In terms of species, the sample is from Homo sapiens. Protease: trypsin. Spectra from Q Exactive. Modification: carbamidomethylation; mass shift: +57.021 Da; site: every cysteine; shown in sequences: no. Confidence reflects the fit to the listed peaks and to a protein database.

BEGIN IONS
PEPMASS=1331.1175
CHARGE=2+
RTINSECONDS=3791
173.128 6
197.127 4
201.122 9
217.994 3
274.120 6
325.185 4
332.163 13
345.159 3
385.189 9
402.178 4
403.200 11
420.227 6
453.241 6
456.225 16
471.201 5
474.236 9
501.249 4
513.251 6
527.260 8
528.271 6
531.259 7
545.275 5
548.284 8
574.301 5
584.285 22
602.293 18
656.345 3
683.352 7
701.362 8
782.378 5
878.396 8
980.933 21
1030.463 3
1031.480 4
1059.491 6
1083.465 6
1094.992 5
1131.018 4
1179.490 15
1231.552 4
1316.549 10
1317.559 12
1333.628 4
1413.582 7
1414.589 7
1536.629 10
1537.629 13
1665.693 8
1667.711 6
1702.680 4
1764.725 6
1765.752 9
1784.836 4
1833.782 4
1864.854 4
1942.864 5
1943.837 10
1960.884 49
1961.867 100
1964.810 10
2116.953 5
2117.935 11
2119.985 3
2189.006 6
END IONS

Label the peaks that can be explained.
420.227 is y3; 548.284 is y4; 878.396 is y7; 1179.490 is y10; 1316.549 is y11; 1536.629 is y13; 1665.693 is y14; 1764.725 is y15; 980.933 is y17 2+; 1030.463 is y18 2+; 2116.953 is y19; 201.122 is b2; 332.163 is b3; 403.200 is b4; 474.236 is b5; 545.275 is b6; 602.293 is b7; 701.362 is b8; 531.259 is y4-NH3; 1942.864 is y17-H2O; 1943.837 is y17-NH3; 385.189 is b4-H2O; 456.225 is b5-H2O; 527.260 is b6-H2O; 584.285 is b7-H2O; 683.352 is b8-H2O; 173.128 is a2; 574.301 is a7; 197.127 is internal VP; 274.120 is internal CL; 325.185 is internal AGVP; 345.159 is internal MAAA; 402.178 is internal QCL; 1317.559 is y11 13C; 1537.629 is y13 13C

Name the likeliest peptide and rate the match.
SIMAAAGVPVVEGYHGEDQSDQCLK (firm, 99%)